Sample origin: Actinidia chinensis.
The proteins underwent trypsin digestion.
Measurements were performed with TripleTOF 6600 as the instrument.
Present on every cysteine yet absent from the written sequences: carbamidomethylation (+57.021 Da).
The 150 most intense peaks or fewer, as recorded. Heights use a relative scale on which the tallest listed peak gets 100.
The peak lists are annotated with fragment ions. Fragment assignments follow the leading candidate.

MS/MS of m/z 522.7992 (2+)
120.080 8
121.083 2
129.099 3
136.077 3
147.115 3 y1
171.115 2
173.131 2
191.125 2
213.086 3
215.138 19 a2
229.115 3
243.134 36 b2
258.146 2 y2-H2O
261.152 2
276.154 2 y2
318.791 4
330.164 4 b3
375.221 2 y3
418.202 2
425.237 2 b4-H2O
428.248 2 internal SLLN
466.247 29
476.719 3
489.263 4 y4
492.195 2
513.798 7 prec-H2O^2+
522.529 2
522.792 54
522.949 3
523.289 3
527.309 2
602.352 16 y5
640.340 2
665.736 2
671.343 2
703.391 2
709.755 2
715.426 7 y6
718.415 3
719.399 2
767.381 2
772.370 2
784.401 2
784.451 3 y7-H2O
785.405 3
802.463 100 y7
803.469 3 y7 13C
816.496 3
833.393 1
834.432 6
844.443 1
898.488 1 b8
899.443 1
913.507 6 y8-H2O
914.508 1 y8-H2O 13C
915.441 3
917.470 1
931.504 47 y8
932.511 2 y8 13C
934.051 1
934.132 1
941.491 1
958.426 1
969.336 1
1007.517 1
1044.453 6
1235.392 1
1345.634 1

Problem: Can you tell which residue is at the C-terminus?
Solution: Lysine, K.

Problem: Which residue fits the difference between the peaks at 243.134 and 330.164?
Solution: Peak-to-peak difference 87.030; matches serine (S), residue mass 87.032.

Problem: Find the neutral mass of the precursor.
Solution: It comes to 1043.584 Da, via (m/z − 1.00728) × 2.

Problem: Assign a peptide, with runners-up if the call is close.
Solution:
1. IESLLNVEK (0.99)

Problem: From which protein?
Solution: 26S proteasome non-ATPase regulatory subunit 12 A like (CEY00_Acc08096, A0A2R6RDR1), residues 10 to 18 (not unique: other genes encoding it, 2).

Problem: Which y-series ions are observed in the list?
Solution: y1, y2, y3, y4, y5, y6, y7 and y8.

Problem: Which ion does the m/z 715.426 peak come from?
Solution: m/z 715.426 is identified as y6, representing the last 6 residues (LLNVEK), charge 1+.

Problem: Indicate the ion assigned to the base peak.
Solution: It is y7 at m/z 802.463: the last 7 residues (SLLNVEK), charge 1+.